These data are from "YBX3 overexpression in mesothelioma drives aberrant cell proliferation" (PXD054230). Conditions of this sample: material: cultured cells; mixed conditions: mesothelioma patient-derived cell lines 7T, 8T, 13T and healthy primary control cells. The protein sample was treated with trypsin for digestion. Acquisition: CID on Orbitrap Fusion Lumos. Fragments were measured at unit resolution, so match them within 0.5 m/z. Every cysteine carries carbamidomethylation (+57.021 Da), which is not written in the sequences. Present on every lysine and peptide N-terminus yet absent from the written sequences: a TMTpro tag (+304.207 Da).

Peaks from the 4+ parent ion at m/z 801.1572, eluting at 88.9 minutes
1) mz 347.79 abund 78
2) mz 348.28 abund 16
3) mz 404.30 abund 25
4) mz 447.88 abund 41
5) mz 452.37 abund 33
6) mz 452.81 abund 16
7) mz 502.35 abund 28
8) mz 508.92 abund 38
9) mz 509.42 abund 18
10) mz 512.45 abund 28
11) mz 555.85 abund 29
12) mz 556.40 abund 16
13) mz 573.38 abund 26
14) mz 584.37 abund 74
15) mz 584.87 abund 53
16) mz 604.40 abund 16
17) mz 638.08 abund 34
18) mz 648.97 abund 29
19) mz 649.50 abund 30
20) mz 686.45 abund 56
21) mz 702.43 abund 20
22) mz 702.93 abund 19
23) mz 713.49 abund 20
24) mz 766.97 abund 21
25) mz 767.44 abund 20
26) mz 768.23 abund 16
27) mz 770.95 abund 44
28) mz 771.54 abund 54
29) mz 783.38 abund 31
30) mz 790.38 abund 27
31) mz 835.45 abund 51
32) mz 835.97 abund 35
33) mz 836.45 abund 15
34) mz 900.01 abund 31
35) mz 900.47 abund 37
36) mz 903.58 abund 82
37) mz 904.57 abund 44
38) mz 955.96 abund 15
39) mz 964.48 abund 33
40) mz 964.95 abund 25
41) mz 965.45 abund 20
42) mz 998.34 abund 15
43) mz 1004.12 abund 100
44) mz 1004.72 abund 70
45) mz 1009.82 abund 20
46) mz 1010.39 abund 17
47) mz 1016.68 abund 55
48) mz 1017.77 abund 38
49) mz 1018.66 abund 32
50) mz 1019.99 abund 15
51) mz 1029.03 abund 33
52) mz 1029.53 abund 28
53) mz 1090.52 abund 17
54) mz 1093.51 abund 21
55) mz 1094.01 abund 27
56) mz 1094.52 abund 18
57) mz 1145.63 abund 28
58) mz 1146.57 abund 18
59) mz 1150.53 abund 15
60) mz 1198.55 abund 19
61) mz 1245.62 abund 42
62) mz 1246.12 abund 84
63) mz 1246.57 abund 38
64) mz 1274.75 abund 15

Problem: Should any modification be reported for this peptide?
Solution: No reportable modification.

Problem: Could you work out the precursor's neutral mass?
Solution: From (m/z − 1.00728) × 4 we get 3200.600 Da.

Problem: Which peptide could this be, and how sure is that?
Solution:
#1 SIVEGIIEEEEEDEEGSESISKR, high, 99%

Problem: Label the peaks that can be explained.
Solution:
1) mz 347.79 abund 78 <y3^2>
2) mz 348.28 abund 16 <unassigned>
3) mz 404.30 abund 25 <y4^2>
4) mz 447.88 abund 41 <y5^2>
5) mz 452.37 abund 33 <unassigned>
6) mz 452.81 abund 16 <unassigned>
7) mz 502.35 abund 28 <unassigned>
8) mz 508.92 abund 38 <unassigned>
9) mz 509.42 abund 18 <unassigned>
10) mz 512.45 abund 28 <y6^2>
11) mz 555.85 abund 29 <y7^2>
12) mz 556.40 abund 16 <unassigned>
13) mz 573.38 abund 26 <unassigned>
14) mz 584.37 abund 74 <y8^2>
15) mz 584.87 abund 53 <unassigned>
16) mz 604.40 abund 16 <b3>
17) mz 638.08 abund 34 <unassigned>
18) mz 648.97 abund 29 <y9^2>
19) mz 649.50 abund 30 <unassigned>
20) mz 686.45 abund 56 <y15^3>
21) mz 702.43 abund 20 <unassigned>
22) mz 702.93 abund 19 <unassigned>
23) mz 713.49 abund 20 <y10^2>
24) mz 766.97 abund 21 <b11^2>
25) mz 767.44 abund 20 <unassigned>
26) mz 768.23 abund 16 <unassigned>
27) mz 770.95 abund 44 <y11^2>
28) mz 771.54 abund 54 <unassigned>
29) mz 783.38 abund 31 <unassigned>
30) mz 790.38 abund 27 <b5>
31) mz 835.45 abund 51 <y12^2>
32) mz 835.97 abund 35 <unassigned>
33) mz 836.45 abund 15 <unassigned>
34) mz 900.01 abund 31 <y13^2 or y21^3>
35) mz 900.47 abund 37 <unassigned>
36) mz 903.58 abund 82 <b6>
37) mz 904.57 abund 44 <b6 M+1>
38) mz 955.96 abund 15 <unassigned>
39) mz 964.48 abund 33 <y14^2>
40) mz 964.95 abund 25 <unassigned>
41) mz 965.45 abund 20 <unassigned>
42) mz 998.34 abund 15 <unassigned>
43) mz 1004.12 abund 100 <unassigned>
44) mz 1004.72 abund 70 <unassigned>
45) mz 1009.82 abund 20 <unassigned>
46) mz 1010.39 abund 17 <unassigned>
47) mz 1016.68 abund 55 <b7>
48) mz 1017.77 abund 38 <b7 M+1>
49) mz 1018.66 abund 32 <unassigned>
50) mz 1019.99 abund 15 <y15-H2O^2>
51) mz 1029.03 abund 33 <y15^2>
52) mz 1029.53 abund 28 <unassigned>
53) mz 1090.52 abund 17 <unassigned>
54) mz 1093.51 abund 21 <y16^2>
55) mz 1094.01 abund 27 <unassigned>
56) mz 1094.52 abund 18 <unassigned>
57) mz 1145.63 abund 28 <b8>
58) mz 1146.57 abund 18 <b8 M+1>
59) mz 1150.53 abund 15 <y17^2 or y8-NH3>
60) mz 1198.55 abund 19 <unassigned>
61) mz 1245.62 abund 42 <b20-H2O^2>
62) mz 1246.12 abund 84 <unassigned>
63) mz 1246.57 abund 38 <unassigned>
64) mz 1274.75 abund 15 <b9>

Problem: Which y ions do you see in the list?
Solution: y3, y4, y5, y6, y7, y8, y9, y10, y11, y12, y14, y15 and y16.